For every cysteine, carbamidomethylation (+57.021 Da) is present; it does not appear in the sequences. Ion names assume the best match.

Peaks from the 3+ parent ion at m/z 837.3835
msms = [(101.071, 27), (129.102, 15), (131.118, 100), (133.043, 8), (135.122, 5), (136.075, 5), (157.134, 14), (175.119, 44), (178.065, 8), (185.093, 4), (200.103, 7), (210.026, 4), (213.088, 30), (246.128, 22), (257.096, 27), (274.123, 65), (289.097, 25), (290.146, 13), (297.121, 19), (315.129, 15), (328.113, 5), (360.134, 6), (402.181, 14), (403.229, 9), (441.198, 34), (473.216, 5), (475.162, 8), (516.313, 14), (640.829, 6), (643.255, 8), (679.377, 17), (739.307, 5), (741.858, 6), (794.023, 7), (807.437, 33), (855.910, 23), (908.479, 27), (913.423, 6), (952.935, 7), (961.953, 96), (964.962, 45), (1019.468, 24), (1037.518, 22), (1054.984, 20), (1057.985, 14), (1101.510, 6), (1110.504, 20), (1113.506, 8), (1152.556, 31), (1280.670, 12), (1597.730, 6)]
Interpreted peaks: 175.119: y1 +R, 290.146: y2 +D, 403.229: y3 +I, 516.313: y4 +L, 679.377: y5 +Y, 807.437: y7 +GA, 908.479: y8 +T, 1037.518: y9 +E, 1152.556: y10 +D, 640.829: y11++ +K, 741.858: y13++ +SD, 1597.730: y14 +D, 855.910: y15++ +L, 961.953: y17++ +PD, 1019.468: y18++ +D, 1054.984: y19++ +A, 274.123: b2 +LC, 402.181: b3 +Q, 473.216: b4 +A, 1110.504: y20-NH3++, 246.128: a2, 185.093: internal DP-CO, 200.103: internal QA, 213.088: internal DP, 289.097: internal CQ, 315.129: internal QAD, 328.113: internal DPD, 360.134: internal CQA, 441.198: internal DPDL, 475.162: internal CQAD, 643.255: internal PDLDSD, 101.071: Q immonium, 133.043: C(cam) immonium, 136.075: Y immonium
Match: LCQADPDLDSDKDETGAYLIDR
Match probability: 99%
PTMs: only the fixed ones | Error: +0.3 ppm | Explained intensity: 70% | Bond coverage: 17 of 21 | Protein: BTB/POZ domain-containing protein KCTD5 (Kctd5, Q8VC57) | Location: 73-94 | Protein's organism: Mus musculus | Observed mass: 2509.129 Da

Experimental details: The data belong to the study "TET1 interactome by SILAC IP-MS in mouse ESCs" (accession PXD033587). The sample comes from Mus musculus. The peptides result from digestion with trypsin. The spectra come from LTQ Orbitrap Velos, and fragmentation was by HCD.